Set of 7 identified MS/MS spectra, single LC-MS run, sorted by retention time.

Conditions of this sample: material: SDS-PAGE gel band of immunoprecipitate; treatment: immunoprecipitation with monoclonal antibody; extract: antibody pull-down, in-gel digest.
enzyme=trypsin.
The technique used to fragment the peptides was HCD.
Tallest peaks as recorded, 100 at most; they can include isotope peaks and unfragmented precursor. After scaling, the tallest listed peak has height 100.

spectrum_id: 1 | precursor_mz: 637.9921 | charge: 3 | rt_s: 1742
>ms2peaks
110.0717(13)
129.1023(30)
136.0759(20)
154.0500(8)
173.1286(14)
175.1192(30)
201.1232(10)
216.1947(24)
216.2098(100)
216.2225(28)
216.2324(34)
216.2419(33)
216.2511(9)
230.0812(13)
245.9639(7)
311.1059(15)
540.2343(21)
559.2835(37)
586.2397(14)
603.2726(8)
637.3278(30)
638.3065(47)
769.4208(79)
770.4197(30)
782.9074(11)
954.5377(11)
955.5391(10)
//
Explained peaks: 175.1192 = y_1 +R; 559.2835 = y_5; 769.4208 = y_7 +PL; 954.5377 = y_9 +GK; 782.9074 = y_15^2; 201.1232 = b_2 +IS; 173.1286 = a_2; 110.0717 = Imm-H; 770.4197 = y_7 M+1; 955.5391 = y_9 M+1
Ranking:
* ISM[+15.9949]SEVASHGKPLPSAER (prob. 0.90)
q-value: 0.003

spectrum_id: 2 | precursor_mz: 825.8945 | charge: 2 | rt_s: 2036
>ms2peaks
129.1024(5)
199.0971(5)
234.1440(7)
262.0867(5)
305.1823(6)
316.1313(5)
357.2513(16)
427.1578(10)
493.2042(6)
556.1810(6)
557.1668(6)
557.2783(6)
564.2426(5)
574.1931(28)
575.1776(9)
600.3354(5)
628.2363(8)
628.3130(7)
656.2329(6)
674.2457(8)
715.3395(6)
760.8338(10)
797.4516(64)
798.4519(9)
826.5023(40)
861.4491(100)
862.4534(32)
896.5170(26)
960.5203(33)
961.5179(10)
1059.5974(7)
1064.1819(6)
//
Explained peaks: 234.1440 = y_2 +SK; 305.1823 = y_3 +A; 861.4491 = y_8; 960.5203 = y_9 +V; 1059.5974 = y_10 +V; 129.1024 = y_1-H2O; 797.4516 = y_8-CH4SO; 896.5170 = y_9-CH4SO; 427.1578 = b_4-H2O; 574.1931 = b_5-H2O; 575.1776 = b_5-NH3; 674.2457 = b_6-NH3; 262.0867 = internal NM[+15.9949]; 316.1313 = internal PAM[+15.9949]; 557.2783 = internal PAM[+15.9949]QL; 628.3130 = internal PAM[+15.9949]QLA; 798.4519 = y_8-CH4SO M+1; 862.4534 = y_8 M+1; 961.5179 = y_9 M+1
Ranking:
* ESNNM[+15.9949]VVPAM[+15.9949]QLASK (prob. 0.90)
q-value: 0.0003

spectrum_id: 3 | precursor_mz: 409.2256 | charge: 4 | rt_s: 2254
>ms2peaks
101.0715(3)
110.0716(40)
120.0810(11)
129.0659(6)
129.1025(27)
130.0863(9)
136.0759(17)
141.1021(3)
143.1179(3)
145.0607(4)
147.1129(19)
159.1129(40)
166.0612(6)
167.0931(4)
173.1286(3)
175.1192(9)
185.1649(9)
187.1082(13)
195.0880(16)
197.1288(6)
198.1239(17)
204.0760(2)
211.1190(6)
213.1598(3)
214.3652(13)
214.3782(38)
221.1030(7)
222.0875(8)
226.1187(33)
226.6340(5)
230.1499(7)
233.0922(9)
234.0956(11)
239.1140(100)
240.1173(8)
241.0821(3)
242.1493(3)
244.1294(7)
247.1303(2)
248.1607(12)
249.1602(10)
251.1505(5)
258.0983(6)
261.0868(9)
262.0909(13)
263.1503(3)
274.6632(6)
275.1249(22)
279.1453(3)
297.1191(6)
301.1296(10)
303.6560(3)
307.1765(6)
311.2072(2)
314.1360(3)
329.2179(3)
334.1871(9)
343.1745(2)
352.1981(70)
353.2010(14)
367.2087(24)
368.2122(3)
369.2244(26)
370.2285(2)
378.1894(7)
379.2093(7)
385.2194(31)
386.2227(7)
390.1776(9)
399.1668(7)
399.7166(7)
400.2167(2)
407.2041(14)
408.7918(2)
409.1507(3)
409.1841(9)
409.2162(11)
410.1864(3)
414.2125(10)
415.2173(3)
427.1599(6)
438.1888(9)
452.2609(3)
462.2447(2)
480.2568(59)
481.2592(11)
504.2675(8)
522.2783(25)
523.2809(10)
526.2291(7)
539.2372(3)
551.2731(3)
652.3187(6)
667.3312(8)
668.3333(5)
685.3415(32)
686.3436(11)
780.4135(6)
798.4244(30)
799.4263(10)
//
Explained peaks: 147.1129 = y_1 +K; 248.1607 = y_2 +T; 385.2194 = y_3 +H; 522.2783 = y_4 +H; 685.3415 = y_5 +Y; 343.1745 = y_5^2; 798.4244 = y_6 +L; 399.7166 = y_6^2; 239.1140 = b_2 +TH; 352.1981 = b_3 +L; 480.2568 = b_4 +Q; 129.1025 = y_1-H2O; 130.0863 = y_1-NH3; 230.1499 = y_2-H2O; 367.2087 = y_3-H2O; 504.2675 = y_4-H2O; 667.3312 = y_5-H2O; 780.4135 = y_6-H2O; 221.1030 = b_2-H2O; 334.1871 = b_3-H2O; 462.2447 = b_4-H2O; 211.1190 = a_2; 452.2609 = a_4; 145.0607 = internal GS; 159.1129 = internal SV-CO; 185.1649 = internal VL-CO; 187.1082 = internal SV; 213.1598 = internal VL; 226.1187 = internal GSV-H2O; 242.1493 = internal LQ; 244.1294 = internal GSV; 247.1303 = internal HH-CO; 251.1505 = internal HL; 275.1249 = internal HH; 301.1296 = internal YH; 379.2093 = internal HLQ; 414.2125 = internal LYH; 438.1888 = internal YHH; 539.2372 = internal YHHT; 551.2731 = internal LYHH; 101.0715 = Imm-Q; 110.0716 = Imm-H; 136.0759 = Imm-Y; 240.1173 = b_2 M+1; 353.2010 = b_3 M+1; 368.2122 = y_3-H2O M+1; 386.2227 = y_3 M+1; 400.2167 = y_6^2 M+1; 415.2173 = internal LYH M+1; 481.2592 = b_4 M+1; 523.2809 = y_4 M+1; 668.3333 = y_5-H2O M+1; 686.3436 = y_5 M+1; 799.4263 = y_6 M+1
Ranking:
* THLQLGSVLYHHTK (prob. 0.99)
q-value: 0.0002

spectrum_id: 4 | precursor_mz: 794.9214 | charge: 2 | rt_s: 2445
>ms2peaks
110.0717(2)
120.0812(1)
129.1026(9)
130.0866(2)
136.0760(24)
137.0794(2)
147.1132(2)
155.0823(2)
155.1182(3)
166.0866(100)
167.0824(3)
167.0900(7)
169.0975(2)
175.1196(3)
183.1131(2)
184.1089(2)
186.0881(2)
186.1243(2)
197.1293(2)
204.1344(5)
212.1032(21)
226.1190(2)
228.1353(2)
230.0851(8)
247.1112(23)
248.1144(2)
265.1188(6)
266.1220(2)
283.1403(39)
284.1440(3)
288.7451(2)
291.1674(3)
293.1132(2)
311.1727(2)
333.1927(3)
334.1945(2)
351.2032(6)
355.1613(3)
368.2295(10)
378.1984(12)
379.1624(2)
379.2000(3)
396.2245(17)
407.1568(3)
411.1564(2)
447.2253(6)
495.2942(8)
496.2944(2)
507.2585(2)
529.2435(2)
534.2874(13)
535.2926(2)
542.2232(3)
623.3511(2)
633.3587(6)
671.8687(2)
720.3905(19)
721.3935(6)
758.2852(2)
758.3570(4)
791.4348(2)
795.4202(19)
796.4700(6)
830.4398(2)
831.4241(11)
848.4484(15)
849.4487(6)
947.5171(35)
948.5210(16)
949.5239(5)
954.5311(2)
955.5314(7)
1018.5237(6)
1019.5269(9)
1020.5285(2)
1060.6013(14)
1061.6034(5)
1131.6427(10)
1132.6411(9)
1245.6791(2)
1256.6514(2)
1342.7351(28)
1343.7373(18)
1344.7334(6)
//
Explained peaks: 147.1132 = y_1 +K; 204.1344 = y_2 +G; 291.1674 = y_3 +S; 378.1984 = y_4 +S; 534.2874 = y_6 +GV; 633.3587 = y_7 +V; 720.3905 = y_8 +S; 848.4484 = y_9 +Q; 947.5171 = y_10 +V; 1060.6013 = y_11 +I; 1131.6427 = y_12 +A; 1245.6791 = y_13 +N; 1342.7351 = y_14 +P; 671.8687 = y_14^2; 247.1112 = b_2 +VM[+15.9949]; 529.2435 = b_5 +PNA; 129.1026 = y_1-H2O; 130.0866 = y_1-NH3; 186.1243 = y_2-H2O; 830.4398 = y_9-H2O; 831.4241 = y_9-NH3; 183.1131 = b_2-CH4SO; 283.1403 = internal PNA; 396.2245 = internal PNAI; 495.2942 = internal PNAIV; 623.3511 = internal PNAIVQ; 248.1144 = b_2 M+1; 284.1440 = internal PNA M+1; 379.2000 = y_4 M+1; 496.2944 = internal PNAIV M+1; 535.2926 = y_6 M+1; 721.3935 = y_8 M+1; 849.4487 = y_9 M+1; 948.5210 = y_10 M+1; 949.5239 = y_10 M+2; 1061.6034 = y_11 M+1; 1132.6411 = y_12 M+1; 1343.7373 = y_14 M+1; 1344.7334 = y_14 M+2
Ranking:
* VM[+15.9949]PNAIVQSVGVSSGK (prob. 0.99)
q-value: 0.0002

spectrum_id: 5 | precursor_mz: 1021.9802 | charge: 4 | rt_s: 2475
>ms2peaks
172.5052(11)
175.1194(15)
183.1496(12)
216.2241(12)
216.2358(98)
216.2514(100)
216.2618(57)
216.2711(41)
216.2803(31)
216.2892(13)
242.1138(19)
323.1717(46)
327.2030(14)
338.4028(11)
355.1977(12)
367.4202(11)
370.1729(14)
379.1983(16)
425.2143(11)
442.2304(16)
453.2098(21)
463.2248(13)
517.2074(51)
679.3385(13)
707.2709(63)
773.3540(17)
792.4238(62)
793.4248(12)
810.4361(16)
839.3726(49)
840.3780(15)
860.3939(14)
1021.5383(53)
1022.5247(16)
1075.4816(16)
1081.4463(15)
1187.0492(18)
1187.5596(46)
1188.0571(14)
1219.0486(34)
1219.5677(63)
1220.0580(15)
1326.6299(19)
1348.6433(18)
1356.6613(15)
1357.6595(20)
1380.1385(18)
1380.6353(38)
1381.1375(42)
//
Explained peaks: 175.1194 = y_1 +R; 773.3540 = y_6; 860.3939 = y_7 +S; 1075.4816 = y_9 +SQ; 1356.6613 = y_12 +PAL; 1219.0486 = y_23^2; 1380.1385 = y_26^2 +PPQ; 242.1138 = b_3 +SGP; 355.1977 = b_4 +I; 442.2304 = b_5 +S; 810.4361 = b_9; 1326.6299 = b_14; 679.3385 = b_8-H2O; 792.4238 = b_9-H2O; 327.2030 = a_4; 323.1717 = internal PPQ; 370.1729 = internal PGSQ; 517.2074 = internal PGSQM[+15.9949]; 793.4248 = b_9-H2O M+1; 1357.6595 = y_12 M+1; 1380.6353 = y_26^2 M+1; 1381.1375 = y_26^2 M+2
Ranking:
* SGPISPASIPGSQM[+15.9949]PPQPPGSQSESSSHPALSQSPM[+15.9949]PQER (prob. 0.90)
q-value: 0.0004

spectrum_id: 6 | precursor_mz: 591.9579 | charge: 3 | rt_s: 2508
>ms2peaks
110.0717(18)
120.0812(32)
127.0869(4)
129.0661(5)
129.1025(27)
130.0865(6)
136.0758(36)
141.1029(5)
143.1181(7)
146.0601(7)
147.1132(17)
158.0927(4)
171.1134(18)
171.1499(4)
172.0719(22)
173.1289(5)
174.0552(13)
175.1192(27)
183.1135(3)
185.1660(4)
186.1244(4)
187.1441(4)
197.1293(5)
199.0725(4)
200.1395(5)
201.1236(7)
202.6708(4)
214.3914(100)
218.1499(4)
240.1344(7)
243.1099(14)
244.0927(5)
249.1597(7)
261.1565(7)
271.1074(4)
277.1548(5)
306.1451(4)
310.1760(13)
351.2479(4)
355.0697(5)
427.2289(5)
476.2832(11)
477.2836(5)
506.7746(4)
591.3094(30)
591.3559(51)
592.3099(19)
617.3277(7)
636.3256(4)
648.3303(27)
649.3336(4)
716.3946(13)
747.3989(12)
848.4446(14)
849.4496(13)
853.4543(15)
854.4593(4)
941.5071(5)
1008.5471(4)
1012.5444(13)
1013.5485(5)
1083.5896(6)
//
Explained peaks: 175.1192 = y_1 +R; 617.3277 = y_5; 716.3946 = y_6 +V; 853.4543 = y_7 +H; 427.2289 = y_7^2; 636.3256 = y_11^2; 129.0661 = b_2 +AG; 243.1099 = b_3 +N; 158.0927 = y_1-NH3; 110.0717 = Imm-H; 854.4593 = y_7 M+1
Ranking:
* AGNLM[+15.9949]SAM[+15.9949]LHVEALER (prob. 0.90)
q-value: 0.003

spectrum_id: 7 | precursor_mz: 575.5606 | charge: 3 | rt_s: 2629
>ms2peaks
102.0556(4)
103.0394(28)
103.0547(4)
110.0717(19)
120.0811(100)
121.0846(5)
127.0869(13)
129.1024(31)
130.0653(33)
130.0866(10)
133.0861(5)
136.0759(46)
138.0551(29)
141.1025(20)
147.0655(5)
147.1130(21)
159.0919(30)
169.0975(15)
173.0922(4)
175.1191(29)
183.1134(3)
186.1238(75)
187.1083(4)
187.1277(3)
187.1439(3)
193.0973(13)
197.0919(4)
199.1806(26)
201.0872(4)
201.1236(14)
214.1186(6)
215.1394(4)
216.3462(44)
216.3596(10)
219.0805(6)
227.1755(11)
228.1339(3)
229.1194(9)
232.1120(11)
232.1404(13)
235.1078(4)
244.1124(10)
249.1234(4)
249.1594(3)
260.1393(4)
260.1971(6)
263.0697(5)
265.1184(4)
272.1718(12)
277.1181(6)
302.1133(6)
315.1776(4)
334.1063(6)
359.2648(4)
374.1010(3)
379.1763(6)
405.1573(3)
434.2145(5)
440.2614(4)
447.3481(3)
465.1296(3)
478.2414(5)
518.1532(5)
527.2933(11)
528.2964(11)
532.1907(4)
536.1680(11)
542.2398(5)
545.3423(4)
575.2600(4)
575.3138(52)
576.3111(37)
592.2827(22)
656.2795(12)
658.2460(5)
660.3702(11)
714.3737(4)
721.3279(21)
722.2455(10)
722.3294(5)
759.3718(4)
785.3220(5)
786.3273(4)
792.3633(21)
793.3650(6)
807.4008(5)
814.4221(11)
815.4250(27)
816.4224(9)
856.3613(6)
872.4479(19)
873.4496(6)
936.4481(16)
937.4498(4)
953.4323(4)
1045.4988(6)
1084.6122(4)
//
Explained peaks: 175.1191 = y_1 +R; 232.1404 = y_2 +G; 379.1763 = y_3 +M[+15.9949]; 542.2398 = y_4 +Y; 656.2795 = y_5 +N; 785.3220 = y_6 +E; 856.3613 = y_7 +A; 219.0805 = b_2 +AM[+15.9949]; 334.1063 = b_3 +D; 536.1680 = b_5 +SD; 722.2455 = b_6 +W; 315.1776 = y_3-CH4SO; 478.2414 = y_4-CH4SO; 592.2827 = y_5-CH4SO; 721.3279 = y_6-CH4SO; 792.3633 = y_7-CH4SO; 518.1532 = b_5-H2O; 658.2460 = b_6-CH4SO; 465.1296 = internal M[+15.9949]DSD; 102.0556 = Imm-E; 120.0811 = Imm-F; 136.0759 = Imm-Y; 159.0919 = Imm-W; 121.0846 = Imm-F M+1; 722.3294 = y_6-CH4SO M+1; 786.3273 = y_6 M+1; 793.3650 = y_7-CH4SO M+1
Ranking:
* AM[+15.9949]DSDWFAENYM[+15.9949]GR (prob. 0.99)
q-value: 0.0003